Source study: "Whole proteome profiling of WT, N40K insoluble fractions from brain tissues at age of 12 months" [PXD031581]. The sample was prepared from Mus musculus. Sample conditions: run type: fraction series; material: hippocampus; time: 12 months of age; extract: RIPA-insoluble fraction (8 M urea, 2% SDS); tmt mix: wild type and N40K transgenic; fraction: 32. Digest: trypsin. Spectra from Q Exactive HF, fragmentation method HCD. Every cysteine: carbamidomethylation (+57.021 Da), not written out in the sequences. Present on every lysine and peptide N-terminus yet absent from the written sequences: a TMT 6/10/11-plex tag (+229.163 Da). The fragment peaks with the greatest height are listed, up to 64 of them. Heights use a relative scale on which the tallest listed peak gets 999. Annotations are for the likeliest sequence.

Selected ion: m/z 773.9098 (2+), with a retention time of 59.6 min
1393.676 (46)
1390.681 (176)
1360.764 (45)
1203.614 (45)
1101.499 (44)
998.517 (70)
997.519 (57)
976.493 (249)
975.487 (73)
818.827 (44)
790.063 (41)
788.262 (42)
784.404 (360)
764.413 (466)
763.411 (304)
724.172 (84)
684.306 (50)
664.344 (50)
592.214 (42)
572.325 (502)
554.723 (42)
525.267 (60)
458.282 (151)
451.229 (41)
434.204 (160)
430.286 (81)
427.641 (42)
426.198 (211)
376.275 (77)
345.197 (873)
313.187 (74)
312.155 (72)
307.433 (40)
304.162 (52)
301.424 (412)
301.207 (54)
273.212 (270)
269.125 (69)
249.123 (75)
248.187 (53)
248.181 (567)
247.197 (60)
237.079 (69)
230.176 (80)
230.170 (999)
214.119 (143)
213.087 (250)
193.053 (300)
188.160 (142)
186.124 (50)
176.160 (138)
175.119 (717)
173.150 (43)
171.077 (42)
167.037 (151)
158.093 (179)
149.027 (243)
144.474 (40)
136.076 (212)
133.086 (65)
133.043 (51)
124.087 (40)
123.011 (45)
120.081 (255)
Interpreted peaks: 175.12: y1 +R | 304.16: y2 +Q[+0.9840] | 451.23: y3 +F | 664.34: y5 +NV | 763.41: y6 +V | 975.49: y8 +PD | 345.20: b1 +D | 458.28: b2 +L | 572.33: b3 +N | 784.40: b5 +PD | 997.52: b7 +VN | 158.09: y1-NH3 | 434.20: y3-NH3 | 430.29: a2 | 312.16: int(PDV) | 313.19: int(VNV) | 426.20: int(NPDV) | 525.27: int(PDVNV) | 120.08: immonium F | 230.17: whole tag | 998.52: b7 iso1
Leading candidate: DLNPDVNVFQ[+0.9840]R
Estimated confidence: 0.99
Molecular formula: C65[13C]4H108N17[15N]O22
Monoisotopic mass: 1545.7990 Da
Error: +3.9 ppm
Explained intensity: 50%
Species: Mus musculus
Measured neutral mass: 1545.805 Da